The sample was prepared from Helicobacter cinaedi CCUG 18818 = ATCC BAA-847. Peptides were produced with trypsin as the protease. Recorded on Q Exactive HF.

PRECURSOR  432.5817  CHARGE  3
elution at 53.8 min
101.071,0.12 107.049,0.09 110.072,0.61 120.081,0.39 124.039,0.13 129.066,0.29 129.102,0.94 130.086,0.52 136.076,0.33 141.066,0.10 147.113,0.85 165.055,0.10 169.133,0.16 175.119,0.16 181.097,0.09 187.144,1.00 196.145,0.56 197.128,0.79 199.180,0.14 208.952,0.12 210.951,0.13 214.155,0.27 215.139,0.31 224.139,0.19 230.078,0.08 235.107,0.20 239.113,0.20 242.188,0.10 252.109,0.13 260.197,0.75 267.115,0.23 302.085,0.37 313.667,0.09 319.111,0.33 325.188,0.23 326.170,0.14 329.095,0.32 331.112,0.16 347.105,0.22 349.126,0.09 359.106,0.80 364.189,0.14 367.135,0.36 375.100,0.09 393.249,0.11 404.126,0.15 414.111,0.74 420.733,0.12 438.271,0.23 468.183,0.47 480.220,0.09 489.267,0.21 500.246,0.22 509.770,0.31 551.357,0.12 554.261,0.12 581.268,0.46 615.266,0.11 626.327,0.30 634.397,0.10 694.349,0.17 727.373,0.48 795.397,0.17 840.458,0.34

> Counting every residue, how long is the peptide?
Its length is 11 residues.

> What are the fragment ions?
| m/z | ion |
|---|---|
| 101.071 | a(1) |
| 110.072 | immonium H |
| 129.102 | y(1)-H2O |
| 130.086 | y(1)-NH3 |
| 147.113 | y(1) |
| 214.155 | a(2) |
| 224.139 | b(2)-H2O |
| 242.188 | y(2)-H2O |
| 260.197 | y(2) |
| 313.667 | y(5)^2 |
| 325.188 | b(3)-H2O |
| 326.170 | b(3)-NH3 |
| 364.189 | y(6)^2 |
| 367.135 | internal HND |
| 420.733 | y(7)^2 |
| 438.271 | b(4)-H2O |
| 468.183 | internal THND |
| 480.220 | internal HNDI |
| 489.267 | y(4) |
| 509.770 | b(9)-H2O^2 |
| 551.357 | b(5)-H2O |
| 626.327 | y(5) |
| 727.373 | y(6) |
| 840.458 | y(7) |

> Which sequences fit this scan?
{"QITIITHNDIK": "99%"}